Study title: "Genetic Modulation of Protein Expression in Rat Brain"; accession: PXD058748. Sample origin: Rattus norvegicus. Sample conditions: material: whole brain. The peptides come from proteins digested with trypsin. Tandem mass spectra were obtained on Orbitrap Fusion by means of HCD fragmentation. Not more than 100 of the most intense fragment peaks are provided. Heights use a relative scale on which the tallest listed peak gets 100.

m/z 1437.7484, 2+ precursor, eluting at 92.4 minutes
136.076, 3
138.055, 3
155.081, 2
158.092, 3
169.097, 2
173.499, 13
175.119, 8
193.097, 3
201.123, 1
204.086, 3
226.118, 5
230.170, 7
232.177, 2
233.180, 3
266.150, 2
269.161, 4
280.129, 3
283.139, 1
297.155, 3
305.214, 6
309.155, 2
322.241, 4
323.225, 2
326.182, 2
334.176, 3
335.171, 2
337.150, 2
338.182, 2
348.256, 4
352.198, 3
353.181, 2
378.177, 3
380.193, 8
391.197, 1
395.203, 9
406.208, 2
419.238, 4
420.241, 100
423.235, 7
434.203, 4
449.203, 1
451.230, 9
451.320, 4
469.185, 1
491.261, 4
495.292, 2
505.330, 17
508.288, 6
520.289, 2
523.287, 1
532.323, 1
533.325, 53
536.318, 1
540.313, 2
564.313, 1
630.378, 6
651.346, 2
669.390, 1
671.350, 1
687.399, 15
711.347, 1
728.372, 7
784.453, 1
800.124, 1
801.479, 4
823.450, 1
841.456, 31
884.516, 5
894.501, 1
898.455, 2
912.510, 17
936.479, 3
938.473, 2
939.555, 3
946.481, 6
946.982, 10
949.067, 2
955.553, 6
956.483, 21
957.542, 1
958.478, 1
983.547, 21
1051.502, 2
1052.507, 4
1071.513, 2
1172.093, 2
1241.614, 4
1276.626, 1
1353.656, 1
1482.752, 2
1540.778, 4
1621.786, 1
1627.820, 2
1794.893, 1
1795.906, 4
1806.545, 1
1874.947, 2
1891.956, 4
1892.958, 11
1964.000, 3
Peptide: (+304.21)-DLPGPQAPPASGLQGLDDIGYIGYR, high, 99%
Modified residues: a TMTpro tag on the N-terminus
Chemical formula: C123[13C]7H201N31[15N]2O40
Error: -2.1 ppm
Cleavages seen: 19 of 24
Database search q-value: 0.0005
Organism: Rattus norvegicus
Neutral mass: 2873.482 Da
Peaks accounted for: 136.076 [immonium Y] | 155.081 [internal PG] | 158.092 [y1-NH3] | 169.097 [internal AP] | 175.119 [y1] | 226.118 [internal PQ] | 266.150 [internal APP] | 283.139 [internal GPQ] | 297.155 [internal PQA] | 305.214 [cleaved tag] | 334.176 [internal IGY] | 338.182 [y2] | 353.181 [internal PPAS] | 378.177 [y3-NH3] | 380.193 [internal PGPQ] | 391.197 [internal GYIG] | 395.203 [y3] | 420.241 [b1] | 449.203 [internal DIGY] | 451.230 [internal PGPQA] | 491.261 [y4-NH3] | 505.330 [a2] | 508.288 [y4] | 523.287 [internal PPASGL] | 533.325 [b2] | 630.378 [b3] | 669.390 [b4-H2O] | 671.350 [y5] | 687.399 [b4] | 711.347 [y6-NH3] | 728.372 [y6] | 784.453 [b5] | 841.456 [y7] | 884.516 [a6] | 894.501 [b6-H2O] | 912.510 [b6] | 938.473 [y8-H2O] | 946.481 [y18^2+] | 946.982 [y18^2+ iso1] | 955.553 [a7] | 956.483 [y8] | 983.547 [b7] | 1071.513 [y9] | 1241.614 [y11] | 1482.752 [y13] | 1794.893 [y17] | 1891.956 [y18]